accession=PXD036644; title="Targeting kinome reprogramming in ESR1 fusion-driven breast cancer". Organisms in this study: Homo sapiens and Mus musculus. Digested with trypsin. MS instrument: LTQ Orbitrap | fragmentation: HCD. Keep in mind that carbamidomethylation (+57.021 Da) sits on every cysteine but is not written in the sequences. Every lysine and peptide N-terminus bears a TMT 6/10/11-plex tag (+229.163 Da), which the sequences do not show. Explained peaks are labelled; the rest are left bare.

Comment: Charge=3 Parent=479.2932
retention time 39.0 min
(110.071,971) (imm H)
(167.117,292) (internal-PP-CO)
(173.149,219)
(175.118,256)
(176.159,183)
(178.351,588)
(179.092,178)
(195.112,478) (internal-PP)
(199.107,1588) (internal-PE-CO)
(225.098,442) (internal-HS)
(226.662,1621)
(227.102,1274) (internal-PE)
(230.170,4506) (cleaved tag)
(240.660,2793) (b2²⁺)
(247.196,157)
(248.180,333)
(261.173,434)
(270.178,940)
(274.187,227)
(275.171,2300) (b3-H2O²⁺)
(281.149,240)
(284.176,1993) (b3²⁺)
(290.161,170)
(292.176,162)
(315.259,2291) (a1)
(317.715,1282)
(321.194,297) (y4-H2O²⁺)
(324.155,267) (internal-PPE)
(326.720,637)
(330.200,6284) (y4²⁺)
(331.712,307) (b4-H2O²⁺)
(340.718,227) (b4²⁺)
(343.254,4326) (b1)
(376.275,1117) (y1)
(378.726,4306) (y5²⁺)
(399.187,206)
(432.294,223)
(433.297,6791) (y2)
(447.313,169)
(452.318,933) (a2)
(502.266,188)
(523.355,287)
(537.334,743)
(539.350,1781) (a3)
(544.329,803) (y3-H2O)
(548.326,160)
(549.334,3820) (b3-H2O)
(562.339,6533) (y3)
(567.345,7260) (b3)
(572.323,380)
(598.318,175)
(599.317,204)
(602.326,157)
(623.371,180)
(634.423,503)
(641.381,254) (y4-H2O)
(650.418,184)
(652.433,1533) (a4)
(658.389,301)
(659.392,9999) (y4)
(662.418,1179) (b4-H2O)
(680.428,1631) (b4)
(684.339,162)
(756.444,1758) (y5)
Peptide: IHSLPPEGK
Chance of being right: 0.99
Modified residues: only the fixed ones
Formula: C60[13C]8H112N14[15N]2O17
Calculated mass: 1434.8600 Da
Precursor mass error: -1.6 ppm
Share of listed intensity explained: 87%
Cleavages seen: 8 of 8
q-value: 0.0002
Organism: Homo sapiens
Stretches of unproven order: none